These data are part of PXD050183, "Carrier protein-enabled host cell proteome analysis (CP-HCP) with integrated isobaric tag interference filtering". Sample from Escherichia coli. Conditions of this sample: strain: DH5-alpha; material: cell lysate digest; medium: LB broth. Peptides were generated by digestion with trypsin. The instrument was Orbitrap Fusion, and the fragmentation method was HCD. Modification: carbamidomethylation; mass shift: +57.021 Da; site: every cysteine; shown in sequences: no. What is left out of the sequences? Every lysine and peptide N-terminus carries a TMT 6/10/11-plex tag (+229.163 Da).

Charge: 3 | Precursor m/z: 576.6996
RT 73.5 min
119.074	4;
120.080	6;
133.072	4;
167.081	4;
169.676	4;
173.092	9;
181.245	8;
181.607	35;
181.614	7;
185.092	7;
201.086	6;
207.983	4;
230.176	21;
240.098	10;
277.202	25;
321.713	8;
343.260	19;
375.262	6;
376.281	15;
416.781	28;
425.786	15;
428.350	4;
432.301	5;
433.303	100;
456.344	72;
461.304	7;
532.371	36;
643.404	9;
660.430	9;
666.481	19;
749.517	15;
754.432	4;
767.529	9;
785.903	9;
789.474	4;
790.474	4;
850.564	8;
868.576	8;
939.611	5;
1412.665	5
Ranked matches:
1. LIPLTTAEQVGK (confidence 99%)
Chemical formula: C73[13C]8H140N16[15N]2O22
Error: +9.9 ppm
Share of listed intensity explained: 60%
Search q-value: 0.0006
Organism: Escherichia coli
Residues the ladder does not order: P3-L4
What each peak is: y2 = 433.303 | b2 = 456.344 | y3 = 532.371 | b4 = 666.481 | b1 = 343.260 | b5-H2O = 749.517 | y1 = 376.281 | y4-NH3 = 643.404 | y4 = 660.430 | b5 = 767.529 | internal TA = 173.092 | b6 = 868.576 | b6-H2O = 850.564 | b7 = 939.611 | a2 = 428.350 | y5 = 789.474